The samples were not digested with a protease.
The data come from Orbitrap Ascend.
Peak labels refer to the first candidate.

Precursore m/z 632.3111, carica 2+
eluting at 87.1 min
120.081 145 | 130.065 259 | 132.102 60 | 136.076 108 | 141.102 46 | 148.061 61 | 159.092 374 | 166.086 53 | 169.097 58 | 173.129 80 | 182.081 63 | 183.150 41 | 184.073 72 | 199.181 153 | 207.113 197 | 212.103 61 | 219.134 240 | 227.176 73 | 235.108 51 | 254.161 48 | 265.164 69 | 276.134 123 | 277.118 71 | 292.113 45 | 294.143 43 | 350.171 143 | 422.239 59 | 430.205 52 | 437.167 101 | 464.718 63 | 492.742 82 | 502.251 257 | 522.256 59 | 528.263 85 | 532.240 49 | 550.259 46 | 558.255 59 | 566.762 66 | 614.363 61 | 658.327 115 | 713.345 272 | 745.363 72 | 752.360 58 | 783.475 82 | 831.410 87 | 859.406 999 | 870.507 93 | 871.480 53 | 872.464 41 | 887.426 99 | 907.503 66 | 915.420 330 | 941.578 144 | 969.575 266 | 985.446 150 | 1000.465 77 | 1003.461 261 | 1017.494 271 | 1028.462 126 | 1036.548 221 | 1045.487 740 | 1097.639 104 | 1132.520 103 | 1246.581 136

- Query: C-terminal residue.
  Leucine or isoleucine (L/I).

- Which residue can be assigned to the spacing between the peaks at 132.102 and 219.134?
  A residue mass of 87.032, that of serine (S), matches the observed gap of 87.032.

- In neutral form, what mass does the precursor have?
  The calculation (m/z − 1.00728) × 2 returns 1262.608 Da.

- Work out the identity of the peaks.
  m/z 132.10: y1+ +L
m/z 219.13: y2+ +S
m/z 254.16: b2+ +RP
m/z 658.33: b6+
m/z 745.36: b7+ +S
m/z 859.41: b8+ +N
m/z 430.21: b8++
m/z 1045.49: b9+ +W
m/z 1132.52: b10+ +S
m/z 566.76: b10++
m/z 1028.46: b9-NH3+
m/z 831.41: a8+
m/z 1017.49: a9+
m/z 276.13: internal-FGA
m/z 120.08: immonium F
m/z 159.09: immonium W

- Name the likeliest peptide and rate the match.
  RPFGAESNWSL
Assignment confidence: confident, 99%

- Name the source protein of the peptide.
  182 kDa tankyrase-1-binding protein (TNKS1BP1, Q9C0C2), residues 462 to 472.